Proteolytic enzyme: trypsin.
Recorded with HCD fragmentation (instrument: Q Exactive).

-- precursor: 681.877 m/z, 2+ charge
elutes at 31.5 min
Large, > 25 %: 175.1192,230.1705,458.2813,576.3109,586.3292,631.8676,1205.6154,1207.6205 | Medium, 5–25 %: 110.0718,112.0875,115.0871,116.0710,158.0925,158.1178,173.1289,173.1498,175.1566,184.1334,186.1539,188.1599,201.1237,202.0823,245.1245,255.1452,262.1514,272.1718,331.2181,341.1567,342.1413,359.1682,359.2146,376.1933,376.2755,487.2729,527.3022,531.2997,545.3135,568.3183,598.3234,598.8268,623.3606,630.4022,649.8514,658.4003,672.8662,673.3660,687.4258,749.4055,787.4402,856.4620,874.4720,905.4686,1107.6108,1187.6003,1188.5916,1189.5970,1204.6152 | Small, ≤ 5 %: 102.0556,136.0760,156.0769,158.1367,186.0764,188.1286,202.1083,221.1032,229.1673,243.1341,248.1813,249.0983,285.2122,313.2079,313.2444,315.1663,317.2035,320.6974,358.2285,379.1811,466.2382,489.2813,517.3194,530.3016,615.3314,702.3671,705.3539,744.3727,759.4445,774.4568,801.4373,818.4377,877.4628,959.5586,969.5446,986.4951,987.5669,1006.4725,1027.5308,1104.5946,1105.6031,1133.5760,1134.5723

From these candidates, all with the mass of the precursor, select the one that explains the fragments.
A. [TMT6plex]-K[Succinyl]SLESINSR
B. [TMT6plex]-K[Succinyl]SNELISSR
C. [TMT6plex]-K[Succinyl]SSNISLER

[TMT6plex]-K[Succinyl]SLESINSR, labeled A.

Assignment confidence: 0.90
What each peak is:
175.1192 y1
262.1514 y2
376.1933 y3
489.2813 y4
576.3109 y5
705.3539 y6
818.4377 y7
905.4686 y8
458.2813 b1
545.3135 b2
658.4003 b3
787.4402 b4
874.4720 b5
158.0925 y1-NH3
245.1245 y2-NH3
359.1682 y3-NH3
527.3022 b2-H2O
856.4620 b5-H2O
969.5446 b6-H2O
517.3194 a2
630.4022 a3
759.4445 a4
672.8662 prec-H2O++
673.3660 prec-NH3++
315.1663 SIN internal
102.0556 E immonium
112.0875 R-NH3 immonium
230.1705 whole tag